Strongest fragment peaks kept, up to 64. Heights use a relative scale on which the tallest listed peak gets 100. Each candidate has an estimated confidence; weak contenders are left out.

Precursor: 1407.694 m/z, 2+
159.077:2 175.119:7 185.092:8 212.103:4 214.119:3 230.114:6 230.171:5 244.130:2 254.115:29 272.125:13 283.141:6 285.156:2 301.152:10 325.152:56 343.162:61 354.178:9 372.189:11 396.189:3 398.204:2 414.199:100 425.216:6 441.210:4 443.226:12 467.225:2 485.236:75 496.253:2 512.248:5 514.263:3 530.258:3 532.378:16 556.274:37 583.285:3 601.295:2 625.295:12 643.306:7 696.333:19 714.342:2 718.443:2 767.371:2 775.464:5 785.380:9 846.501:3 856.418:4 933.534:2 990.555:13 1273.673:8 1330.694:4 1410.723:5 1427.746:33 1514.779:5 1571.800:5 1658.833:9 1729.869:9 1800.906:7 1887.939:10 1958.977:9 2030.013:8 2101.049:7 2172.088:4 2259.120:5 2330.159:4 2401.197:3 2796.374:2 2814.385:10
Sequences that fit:
  (+42.01)-AASAAAASAAAASAASGSPGPGEGSAGGEK(+229.16)R - 0.99
Molecular formula: C111[13C]4H189N36[15N]O45
Monoisotopic mass: 2813.3743 Da
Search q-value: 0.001
Taxon: Homo sapiens
Order not shown by the fragments: A1-A2, P21-E23, G28-E29
Labelled peaks:
- 159.077: int. AS
- 175.119: y1+
- 185.092: b2+
- 212.103: int. GPG
- 214.119: int. AAA
- 230.114: int. ASA
- 230.171: tag ion
- 244.130: a3+
- 254.115: b3-H2O+
- 272.125: b3+
- 285.156: int. AAAA
- 301.152: int. ASAA
- 325.152: b4-H2O+
- 343.162: b4+
- 396.189: b5-H2O+
- 414.199: b5+
- 467.225: b6-H2O+
- 485.236: b6+
- 532.378: y2+
- 556.274: b7+
- 625.295: b8-H2O+
- 643.306: b8+
- 696.333: b9-H2O+
- 714.342: b9+
- 718.443: y4+
- 767.371: b10-H2O+
- 775.464: y5+
- 785.380: b10+
- 846.501: y6+
- 856.418: b11+
- 933.534: y7+
- 990.555: y8+
- 1273.673: y11+
- 1330.694: y12+
- 1410.723: y13-NH3+
- 1427.746: y13+
- 1514.779: y14+
- 1571.800: y15+
- 1658.833: y16+
- 1729.869: y17+
- 1800.906: y18+
- 1887.939: y19+
- 1958.977: y20+
- 2030.013: y21+
- 2101.049: y22+
- 2172.088: y23+
- 2259.120: y24+
- 2330.159: y25+
- 2401.197: y26+
- 2814.385: precursor+

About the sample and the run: Material from Homo sapiens was analysed. Recorded for this sample: strain: iPSC line with NKX2-1 GFP and SFTPC tdTomato reporters; material: iPSC-derived alveolar epithelial type 2 cells; genotype: doxycycline-inducible KRAS G12D in AAVS1; extract: whole proteome; tmt mix: doxycycline vs vehicle. Cleaved with trypsin. Recorded on Q Exactive HF-X. These are deconvoluted peaks, so an ion of higher charge, the precursor included, can appear at its 1+ m/z.